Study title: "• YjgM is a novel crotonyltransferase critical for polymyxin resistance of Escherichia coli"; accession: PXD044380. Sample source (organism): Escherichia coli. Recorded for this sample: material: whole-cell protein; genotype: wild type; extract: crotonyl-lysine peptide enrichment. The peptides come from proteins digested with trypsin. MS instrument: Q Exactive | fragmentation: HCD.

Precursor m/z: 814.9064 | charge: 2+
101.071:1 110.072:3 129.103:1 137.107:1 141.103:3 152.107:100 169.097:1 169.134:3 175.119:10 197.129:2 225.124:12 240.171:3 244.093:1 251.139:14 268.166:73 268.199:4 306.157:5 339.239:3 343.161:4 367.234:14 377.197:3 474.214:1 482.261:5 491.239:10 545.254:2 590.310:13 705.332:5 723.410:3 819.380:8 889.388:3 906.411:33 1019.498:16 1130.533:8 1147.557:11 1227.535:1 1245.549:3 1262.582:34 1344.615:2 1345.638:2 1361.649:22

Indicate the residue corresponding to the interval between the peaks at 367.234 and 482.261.
The observed gap, 115.027, agrees with the residue mass of aspartate (D), 115.027.

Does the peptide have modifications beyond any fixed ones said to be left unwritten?
Yes, it has crotonylation on K2.

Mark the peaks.
mz,ion
101.071,immonium Q
175.119,y1
240.171,a2
244.093,internal-DQ
251.139,b2-NH3
268.166,b2
306.157,y2
339.239,a3
343.161,internal-VDQ
367.234,b3
377.197,y3
474.214,y4-NH3
482.261,b4
491.239,y4
590.310,y5
705.332,y6
723.410,b6
819.380,y7
889.388,y8-NH3
906.411,y8
1019.498,y9
1130.533,y10-NH3
1147.557,y10
1245.549,y11-NH3
1262.582,y11
1344.615,y12-NH3
1361.649,y12

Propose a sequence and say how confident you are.
AK[Crotonyl]VDQLSNDVNAMR [0.90]